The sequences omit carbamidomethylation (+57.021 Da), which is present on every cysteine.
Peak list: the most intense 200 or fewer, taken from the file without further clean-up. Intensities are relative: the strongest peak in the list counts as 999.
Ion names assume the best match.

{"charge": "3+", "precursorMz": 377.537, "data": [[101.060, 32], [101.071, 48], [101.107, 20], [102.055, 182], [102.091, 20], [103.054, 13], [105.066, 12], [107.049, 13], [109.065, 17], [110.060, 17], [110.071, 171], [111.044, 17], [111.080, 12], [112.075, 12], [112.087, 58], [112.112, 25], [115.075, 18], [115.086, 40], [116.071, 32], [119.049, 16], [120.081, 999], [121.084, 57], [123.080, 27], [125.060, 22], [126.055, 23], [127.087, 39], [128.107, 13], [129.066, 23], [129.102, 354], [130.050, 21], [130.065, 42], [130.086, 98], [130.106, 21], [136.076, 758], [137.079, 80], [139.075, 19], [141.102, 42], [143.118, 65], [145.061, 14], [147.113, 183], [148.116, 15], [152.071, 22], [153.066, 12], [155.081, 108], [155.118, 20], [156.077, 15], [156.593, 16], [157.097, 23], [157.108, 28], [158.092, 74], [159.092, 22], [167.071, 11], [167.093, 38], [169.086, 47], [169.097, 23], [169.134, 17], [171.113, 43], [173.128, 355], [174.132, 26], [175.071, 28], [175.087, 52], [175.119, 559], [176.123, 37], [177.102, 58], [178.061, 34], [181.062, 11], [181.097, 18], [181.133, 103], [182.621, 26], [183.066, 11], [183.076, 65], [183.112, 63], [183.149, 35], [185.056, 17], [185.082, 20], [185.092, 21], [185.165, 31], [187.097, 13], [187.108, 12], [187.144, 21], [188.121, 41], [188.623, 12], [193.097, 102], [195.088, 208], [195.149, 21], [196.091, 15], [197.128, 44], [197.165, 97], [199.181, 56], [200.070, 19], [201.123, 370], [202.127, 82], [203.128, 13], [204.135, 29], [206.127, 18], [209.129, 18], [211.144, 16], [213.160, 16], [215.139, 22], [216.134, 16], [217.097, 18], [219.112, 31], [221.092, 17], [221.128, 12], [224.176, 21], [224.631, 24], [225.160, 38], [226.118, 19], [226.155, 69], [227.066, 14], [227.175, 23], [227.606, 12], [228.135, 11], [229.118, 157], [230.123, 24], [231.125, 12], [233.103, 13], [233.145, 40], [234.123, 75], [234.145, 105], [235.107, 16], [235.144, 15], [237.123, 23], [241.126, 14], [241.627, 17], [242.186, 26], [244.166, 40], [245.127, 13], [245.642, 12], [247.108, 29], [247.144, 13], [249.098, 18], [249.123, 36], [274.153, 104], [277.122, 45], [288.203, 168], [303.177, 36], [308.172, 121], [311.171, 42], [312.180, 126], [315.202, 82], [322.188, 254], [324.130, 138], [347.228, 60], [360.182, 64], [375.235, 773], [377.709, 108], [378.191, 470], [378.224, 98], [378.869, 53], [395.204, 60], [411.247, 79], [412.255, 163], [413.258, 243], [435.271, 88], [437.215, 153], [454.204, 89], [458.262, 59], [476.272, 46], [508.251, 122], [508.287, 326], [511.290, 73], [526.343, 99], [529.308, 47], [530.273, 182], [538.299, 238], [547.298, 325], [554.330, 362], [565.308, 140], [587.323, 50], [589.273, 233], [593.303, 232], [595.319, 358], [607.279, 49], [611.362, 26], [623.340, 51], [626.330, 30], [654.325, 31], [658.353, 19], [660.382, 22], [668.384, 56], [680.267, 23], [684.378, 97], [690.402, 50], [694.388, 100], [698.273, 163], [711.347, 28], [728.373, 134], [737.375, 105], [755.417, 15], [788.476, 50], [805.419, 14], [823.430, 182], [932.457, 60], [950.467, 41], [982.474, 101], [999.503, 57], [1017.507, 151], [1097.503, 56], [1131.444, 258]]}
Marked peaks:
ion	m/z
y1	175.119
y2	288.203
y3	375.235
y3^2+	188.121
y4	538.299
y5	595.319
y6	694.388
y7	823.430
y9	1017.507
b2	171.113
b3	308.172
b4	437.215
b4^2+	219.112
b6	593.303
y1-18	157.108
y1-17	158.092
y7-18	805.419
y9-18	999.503
a2	143.118
a6	565.308
internal-GHE	324.130
immonium E	102.055
immonium H	110.071
immonium R-17	112.087
immonium Y	136.076
immonium Y M+1	137.079
y1 M+1	176.123
y3^2+ M+1	188.623
Candidates, best first:
* LGHEVGYSIR (near certain)
Bonds covered: 9 of 9 | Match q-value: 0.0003 | Precursor neutral mass: 1129.589 Da | Residues the ladder does not order: none

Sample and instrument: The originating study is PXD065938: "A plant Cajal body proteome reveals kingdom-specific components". The sample originates from Nicotiana benthamiana. Proteins were proteolysed with trypsin. Processing: isotope clusters collapsed and converted to charge 1; other peaks left as measured.